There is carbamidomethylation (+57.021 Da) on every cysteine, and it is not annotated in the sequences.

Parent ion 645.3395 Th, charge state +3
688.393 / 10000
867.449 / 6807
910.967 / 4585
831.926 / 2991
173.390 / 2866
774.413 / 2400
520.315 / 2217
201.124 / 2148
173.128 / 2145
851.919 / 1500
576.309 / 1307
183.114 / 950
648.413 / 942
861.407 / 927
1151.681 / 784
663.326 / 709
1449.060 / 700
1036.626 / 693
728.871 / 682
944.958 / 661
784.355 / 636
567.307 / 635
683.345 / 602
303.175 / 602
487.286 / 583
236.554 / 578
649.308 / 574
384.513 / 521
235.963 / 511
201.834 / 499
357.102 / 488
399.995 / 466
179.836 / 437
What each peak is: a(2) at 173.128; b(2)-H2O at 183.114; b(2) at 201.124; y(4) at 520.315; y(5) at 648.413; y(11)++ at 688.393; y(13)++ at 774.413; b(8) at 784.355; y(14)++ at 831.926; y(15)++ at 867.449; y(16)++ at 910.967; y(8) at 1036.626
First choice: LSADGDPQNFQIKPYLK (confidence 0.99)
Mods: none
Formula: C88H136N22O27
Matched intensity: 69%
Bond coverage: 9 of 16
Source protein: Iron-sulfur cluster carrier protein (FEAC_12760, A0A0D8FV14)
Residues: 172-188
Protein's organism: Ferrimicrobium acidiphilum
Stretches of unproven order: G5-D6, P7-Q8, F10-I12, P14-K17

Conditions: Sample: Ferrimicrobium acidiphilum DSM 19497. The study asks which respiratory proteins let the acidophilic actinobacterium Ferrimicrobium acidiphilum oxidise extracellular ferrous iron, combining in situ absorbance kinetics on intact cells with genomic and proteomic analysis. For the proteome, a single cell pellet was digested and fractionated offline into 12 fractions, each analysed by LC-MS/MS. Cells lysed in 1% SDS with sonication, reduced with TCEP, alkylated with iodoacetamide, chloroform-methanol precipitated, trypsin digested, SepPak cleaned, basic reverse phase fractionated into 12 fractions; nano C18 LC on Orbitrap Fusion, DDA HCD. The enzyme used for digestion was trypsin. The mass spectrometer used was Orbitrap Fusion, with HCD as the fragmentation method.